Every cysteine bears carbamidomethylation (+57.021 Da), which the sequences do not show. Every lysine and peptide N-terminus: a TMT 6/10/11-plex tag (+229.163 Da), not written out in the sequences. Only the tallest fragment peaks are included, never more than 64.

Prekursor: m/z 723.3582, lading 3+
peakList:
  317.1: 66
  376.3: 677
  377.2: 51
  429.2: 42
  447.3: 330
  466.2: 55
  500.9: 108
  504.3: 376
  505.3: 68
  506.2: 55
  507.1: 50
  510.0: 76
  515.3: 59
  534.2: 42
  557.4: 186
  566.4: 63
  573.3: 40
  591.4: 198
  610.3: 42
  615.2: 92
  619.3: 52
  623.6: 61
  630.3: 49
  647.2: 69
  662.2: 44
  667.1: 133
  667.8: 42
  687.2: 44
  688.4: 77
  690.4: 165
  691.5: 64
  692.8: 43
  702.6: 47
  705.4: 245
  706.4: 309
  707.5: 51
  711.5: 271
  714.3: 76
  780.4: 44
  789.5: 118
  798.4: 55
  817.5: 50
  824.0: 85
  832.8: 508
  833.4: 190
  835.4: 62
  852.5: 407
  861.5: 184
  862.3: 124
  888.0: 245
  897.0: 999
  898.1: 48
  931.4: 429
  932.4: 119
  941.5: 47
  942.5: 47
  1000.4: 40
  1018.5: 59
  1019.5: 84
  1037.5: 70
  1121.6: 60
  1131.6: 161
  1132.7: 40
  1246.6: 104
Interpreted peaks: 376.3: y(1) +K; 447.3: y(2) +A; 504.3: y(3) +G; 591.4: y(4) +S; 706.4: y(5) +D; 835.4: y(6) +E; 1037.5: y(8) +DS; 619.3: y(10)^2 +SL; 317.1: b(1) +S; 515.3: b(3) +PT; 630.3: b(4) +D; 931.4: b(7) +SDV; 1018.5: b(8) +S; 1131.6: b(9) +L; 566.4: b(9)^2; 1246.6: b(10) +D; 789.5: b(13)^2 +SED; 832.8: b(14)^2 +S; 861.5: b(15)^2 +G; 897.0: b(16)^2 +A; 573.3: y(4)-H2O; 688.4: y(5)-H2O; 817.5: y(6)-H2O; 1019.5: y(8)-H2O; 1000.4: b(8)-H2O; 500.9: b(8)-H2O^2; 557.4: b(9)-H2O^2; 780.4: b(13)-H2O^2; 824.0: b(14)-H2O^2; 852.5: b(15)-H2O^2; 888.0: b(16)-H2O^2; 377.2: y(1) M+1; 505.3: y(3) M+1; 707.5: y(5) M+1; 932.4: b(7) M+1; 1132.7: b(9) M+1
Best hit: SPTDSDVSLDSEDSGAK
Certainty: near certain
Alternatives: -
Calculated mass: 2167.0534 Da | Intensity explained: 74% | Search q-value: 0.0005

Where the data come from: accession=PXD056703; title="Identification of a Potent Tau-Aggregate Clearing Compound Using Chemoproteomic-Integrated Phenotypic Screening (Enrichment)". organism=Homo sapiens. The sample: strain: SH-SY5Y; material: cell lysate; extract: streptavidin enrichment of probe-labelled proteins. Proteolysis: trypsin. For these measurements the instrument was Orbitrap Fusion Lumos and fragmentation was done by CID. The fragment scans are low resolution (about ±0.5 m/z).